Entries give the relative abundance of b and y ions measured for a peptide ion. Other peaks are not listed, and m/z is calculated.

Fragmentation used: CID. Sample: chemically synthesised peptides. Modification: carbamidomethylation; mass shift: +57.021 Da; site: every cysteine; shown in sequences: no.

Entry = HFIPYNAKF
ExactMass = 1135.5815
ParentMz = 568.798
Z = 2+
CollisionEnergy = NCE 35
#  m/z  intensité  attribution
1  166.086  6  y1
2  240.134  4  y4++
3  285.135  75  b2
4  294.181  15  y2
5  365.218  7  y3
6  370.192  2  y6++
7  386.692  4  b6++
8  398.219  49  b3
9  422.211  6  b7++
10  426.734  1  y7++
11  479.261  2  y4
12  486.259  32  b8++
13  495.271  23  b4
14  642.325  1  y5
15  658.335  8  b5
16  739.377  83  y6
17  772.378  28  b6
18  843.415  100  b7
19  852.461  76  y7
20  971.510  10  b8
21  999.530  24  y8

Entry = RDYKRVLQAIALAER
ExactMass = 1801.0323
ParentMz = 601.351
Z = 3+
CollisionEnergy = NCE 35
#  m/z  intensité  attribution
1  175.119  6  y1
2  272.135  8  b2
3  360.201  5  b5++
4  375.199  3  y3
5  435.199  4  b3
6  436.253  2  y8++
7  466.277  4  b7++
8  488.283  7  y4
9  530.307  4  b8++
10  542.330  1  y10++
11  559.320  18  y5
12  563.294  3  b4
13  565.825  8  b9++
14  620.380  3  y11++
15  622.367  6  b10++
16  657.886  19  b11++
17  672.404  14  y6
18  684.428  6  y12++
19  714.428  24  b12++
20  743.441  16  y7
21  749.946  30  b13++
22  765.959  49  y13++
23  814.468  100  b14++
24  823.473  32  y14++
25  871.500  23  y8
26  984.584  5  y9
27  1083.652  5  y10

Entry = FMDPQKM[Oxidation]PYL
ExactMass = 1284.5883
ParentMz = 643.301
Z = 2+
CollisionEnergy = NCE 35
#  m/z  intensité  attribution
1  279.116  11  b2
2  295.165  6  y2
3  374.178  2  b6++
4  392.218  66  y3
5  394.143  37  b3
6  398.207  3  y6++
7  446.733  31  y7++
8  447.696  4  b7++
9  496.222  10  b8++
10  504.247  34  y8++
11  539.253  18  y4
12  569.767  13  y9++
13  577.754  100  b9++
14  619.254  10  b5
15  667.348  8  y5
16  747.349  16  b6
17  795.407  2  y6
18  892.460  54  y7
19  894.385  78  b7
20  1007.487  37  y8
21  1154.501  2  b9

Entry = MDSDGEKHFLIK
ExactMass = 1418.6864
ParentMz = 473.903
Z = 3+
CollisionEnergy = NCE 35
#  m/z  intensité  attribution
1  147.113  1  y1
2  247.075  7  b2
3  260.197  2  y2
4  329.208  3  y5++
5  334.107  1  b3
6  373.281  2  y3
7  393.255  3  y6++
8  449.134  2  b4
9  450.679  3  b8++
10  457.777  19  y7++
11  486.287  10  y8++
12  520.349  1  y4
13  543.801  7  y9++
14  580.756  4  b10++
15  587.317  47  y10++
16  637.298  8  b11++
17  644.830  100  y11++
18  657.408  2  y5

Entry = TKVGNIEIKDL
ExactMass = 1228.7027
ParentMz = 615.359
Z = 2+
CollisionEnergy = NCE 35
#  m/z  intensité  attribution
1  230.150  17  b2
2  247.129  6  y2
3  329.218  13  b3
4  371.708  2  b7++
5  375.224  20  y3
6  386.240  3  b4
7  428.250  2  b8++
8  488.308  19  y4
9  492.298  11  b9++
10  500.283  8  b5
11  549.811  100  b10++
12  564.835  6  y10++
13  730.435  6  y6
14  742.409  23  b7
15  844.477  5  y7
16  855.493  45  b8
17  901.499  36  y8
18  983.588  20  b9
19  1000.567  59  y9
20  1098.615  1  b10

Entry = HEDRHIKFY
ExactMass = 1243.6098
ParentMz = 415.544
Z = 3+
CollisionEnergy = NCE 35
#  m/z  intensité  attribution
1  182.081  38  y1
2  267.109  14  b2
3  269.622  16  b4++
4  329.150  44  y2
5  338.152  11  b5++
6  354.197  7  y5++
7  382.136  17  b3
8  394.694  23  b6++
9  432.248  25  y6++
10  457.245  10  y3
11  458.741  100  b7++
12  489.761  30  y7++
13  532.275  38  b8++
14  538.237  5  b4
15  554.283  31  y8++
16  570.329  3  y4
17  675.296  6  b5
18  707.388  4  y5
19  788.380  10  b6

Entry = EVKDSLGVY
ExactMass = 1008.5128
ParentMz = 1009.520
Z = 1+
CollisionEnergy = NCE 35
#  m/z  intensité  attribution
1  357.213  4  b3
2  472.240  15  b4
3  559.272  4  b5
4  653.314  1  y6
5  672.356  19  b6
6  729.378  7  b7
7  781.409  19  y7
8  828.446  100  b8
9  880.477  10  y8

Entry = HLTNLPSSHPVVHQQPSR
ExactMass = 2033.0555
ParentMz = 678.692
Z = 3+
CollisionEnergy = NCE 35
#  m/z  intensité  attribution
1  251.150  12  b2
2  290.166  2  b5++
3  359.204  2  y3
4  376.694  1  y6++
5  426.228  2  y7++
6  487.262  2  y4
7  494.254  3  b9++
8  524.288  23  y9++
9  579.325  7  b5
10  592.315  5  b11++
11  615.321  6  y5
12  636.334  1  y11++
13  641.849  4  b12++
14  710.378  3  b13++
15  728.376  32  y13++
16  752.380  9  y6
17  774.408  2  b14++
18  784.918  5  y14++
19  838.437  3  b15++
20  841.940  14  y15++
21  850.442  3  b8
22  851.448  8  y7
23  892.464  100  y16++
24  949.006  17  y17++
25  950.517  3  y8
26  987.501  6  b9
27  1047.569  17  y9

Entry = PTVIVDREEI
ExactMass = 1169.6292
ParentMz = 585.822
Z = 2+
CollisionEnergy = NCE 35
#  m/z  intensité  attribution
1  199.108  11  b2
2  298.176  21  b3
3  391.232  2  b7++
4  411.260  25  b4
5  437.237  2  y7++
6  455.753  9  b8++
7  486.772  1  y8++
8  510.329  15  b5
9  520.275  78  b9++
10  537.295  2  y9++
11  546.288  13  y4
12  625.356  7  b6
13  661.315  52  y5
14  760.384  100  y6
15  781.457  6  b7
16  873.468  81  y7
17  910.499  13  b8
18  972.536  61  y8
19  1039.542  13  b9
20  1073.584  12  y9

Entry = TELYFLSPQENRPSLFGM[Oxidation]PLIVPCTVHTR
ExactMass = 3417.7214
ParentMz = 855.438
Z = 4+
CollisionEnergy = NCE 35
#  m/z  intensité  attribution
1  344.182  9  b3
2  413.226  4  y3
3  435.716  12  y7++
4  480.588  4  y12+++
5  485.250  4  y8++
6  507.245  5  b4
7  613.342  4  y5
8  646.861  11  y11++
9  647.674  9  y17+++
10  654.313  7  b5
11  699.708  5  y18+++
12  720.379  4  y12++
13  737.722  4  y19+++
14  739.867  7  b12++
15  748.889  18  y13++
16  767.397  21  b6
17  780.737  14  y20+++
18  788.394  7  b13++
19  822.423  4  y14++
20  823.423  11  y21+++
21  831.910  5  b14++
22  870.425  40  y7
23  878.966  11  y15++
24  884.784  98  y23+++
25  888.452  4  b15++
26  922.482  100  y16++
27  951.482  4  b8
28  961.986  4  b16++
29  969.493  19  y8
30  971.008  18  y17++
31  990.497  7  b17++
32  1025.856  7  y26+++
33  1049.058  4  y18++
34  1064.014  44  b18++
35  1079.541  4  b9
36  1082.578  11  y9
37  1106.080  7  y19++
38  1112.541  2  b19++
39  1169.083  4  b20++
40  1170.601  7  y20++
41  1225.625  7  b21++
42  1275.159  5  b22++
43  1292.714  4  y11